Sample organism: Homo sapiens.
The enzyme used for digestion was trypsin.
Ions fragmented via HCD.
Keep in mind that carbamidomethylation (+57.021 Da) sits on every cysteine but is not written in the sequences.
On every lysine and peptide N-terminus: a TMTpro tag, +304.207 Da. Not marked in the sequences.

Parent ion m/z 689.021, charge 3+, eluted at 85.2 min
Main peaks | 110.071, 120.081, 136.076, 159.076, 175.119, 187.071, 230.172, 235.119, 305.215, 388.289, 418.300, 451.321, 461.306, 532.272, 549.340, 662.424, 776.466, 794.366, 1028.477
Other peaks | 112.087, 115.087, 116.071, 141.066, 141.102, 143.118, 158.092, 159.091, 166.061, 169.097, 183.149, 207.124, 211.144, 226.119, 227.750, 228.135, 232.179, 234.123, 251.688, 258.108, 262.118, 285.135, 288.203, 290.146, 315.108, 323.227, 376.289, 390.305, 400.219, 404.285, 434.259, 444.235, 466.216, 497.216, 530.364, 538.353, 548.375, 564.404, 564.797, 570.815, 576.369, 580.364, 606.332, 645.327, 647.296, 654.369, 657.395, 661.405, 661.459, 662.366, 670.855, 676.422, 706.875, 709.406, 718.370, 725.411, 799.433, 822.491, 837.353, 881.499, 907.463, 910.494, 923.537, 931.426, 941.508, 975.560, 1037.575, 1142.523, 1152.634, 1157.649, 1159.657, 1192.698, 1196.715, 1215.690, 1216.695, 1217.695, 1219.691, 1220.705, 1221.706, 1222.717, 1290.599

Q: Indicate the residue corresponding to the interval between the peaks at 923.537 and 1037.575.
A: A gap of 114.038 fits asparagine (N), residue mass 114.043.

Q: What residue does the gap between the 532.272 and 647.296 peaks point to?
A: The spacing comes out at 115.024. That corresponds to aspartate (D), residue mass 115.027.

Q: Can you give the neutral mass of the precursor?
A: 2064.041 Da = 3 × (m/z − 1.00728).

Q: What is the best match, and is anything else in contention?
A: IMINFNPHFDLEDR, very high

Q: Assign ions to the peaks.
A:
* 110.071 = imm H
* 112.087 = imm R-NH3
* 120.081 = imm F
* 158.092 = y1-NH3
* 175.119 = y1
* 207.124 = int(PH-CO)
* 228.135 = int(IN)
* 234.123 = int(NF-CO)
* 235.119 = int(PH)
* 262.118 = int(NF)
* 285.135 = int(HF)
* 290.146 = y2
* 305.215 = cleaved tag
* 390.305 = a1
* 418.300 = b1
* 466.216 = y7 2+
* 497.216 = int(PHFD)
* 532.272 = y4
* 549.340 = b2
* 647.296 = y5
* 662.424 = b3
* 776.466 = b4
* 794.366 = y6
* 923.537 = b5
* 931.426 = y7
* 1028.477 = y8
* 1037.575 = b6
* 1142.523 = y9